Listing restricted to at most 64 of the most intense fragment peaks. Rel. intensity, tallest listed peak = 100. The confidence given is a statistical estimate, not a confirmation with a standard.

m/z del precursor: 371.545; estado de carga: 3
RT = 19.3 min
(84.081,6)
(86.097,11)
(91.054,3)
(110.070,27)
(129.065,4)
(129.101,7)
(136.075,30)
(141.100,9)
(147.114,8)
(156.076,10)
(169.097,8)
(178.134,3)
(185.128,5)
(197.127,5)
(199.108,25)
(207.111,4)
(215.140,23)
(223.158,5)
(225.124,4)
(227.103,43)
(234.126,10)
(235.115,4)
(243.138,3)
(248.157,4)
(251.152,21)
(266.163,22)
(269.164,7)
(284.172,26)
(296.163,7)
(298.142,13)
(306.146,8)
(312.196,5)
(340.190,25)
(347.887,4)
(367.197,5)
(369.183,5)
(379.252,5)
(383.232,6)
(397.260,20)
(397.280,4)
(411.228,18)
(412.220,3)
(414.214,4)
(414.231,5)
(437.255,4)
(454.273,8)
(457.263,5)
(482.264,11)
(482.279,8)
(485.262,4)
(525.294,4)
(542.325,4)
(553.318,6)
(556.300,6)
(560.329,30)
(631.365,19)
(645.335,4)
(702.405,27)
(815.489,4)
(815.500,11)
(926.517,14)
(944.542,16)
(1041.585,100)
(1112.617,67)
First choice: APEIAAYLHK (99%)
Chemical formula: C52H81N13O14; Calculated monoisotopic mass: 1111.6026 Da; Neutral mass: 1111.613 Da; Termini: one end was not made by the enzyme
Marked peaks: 1041.585 -> y9, 1112.617 -> p, 227.103 -> PE internal, 136.075 -> immonium Y, 560.329 -> y4, 110.070 -> immonium H, 702.405 -> y6, 284.172 -> y2, 199.108 -> PE-CO internal, 340.190 -> PEI internal, 215.140 -> EI-CO internal, 266.163 -> y2-H2O, 251.152 -> LH internal, 397.260 -> y3, 631.365 -> y5, 411.228 -> b4, 944.542 -> y8, 926.517 -> y8-H2O, 298.142 -> b3, 482.264 -> b5, 86.097 -> immonium L/I, 141.100 -> a2, 306.146 -> AAY internal, 147.114 -> y1, 454.273 -> a5, 169.097 -> b2, 129.101 -> y1-H2O, 84.081 -> immonium K-NH3, 383.232 -> a4, 553.318 -> b6, 379.252 -> y3-H2O, 223.158 -> LH-CO internal, 185.128 -> IA internal, 485.262 -> AYLH internal, 815.489 -> y7, 414.214 -> YLH internal, 645.335 -> PEIAAY internal, 225.124 -> EI-H2O internal, 243.138 -> EI internal

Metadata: In terms of species, the sample is from Schistosoma haematobium. Recorded for this sample: run type: fraction series; strain: Egyptian strain; extract: OFFGEL fraction, trypsin digest; fraction: 17. Digest: trypsin. MS used: TripleTOF 5600.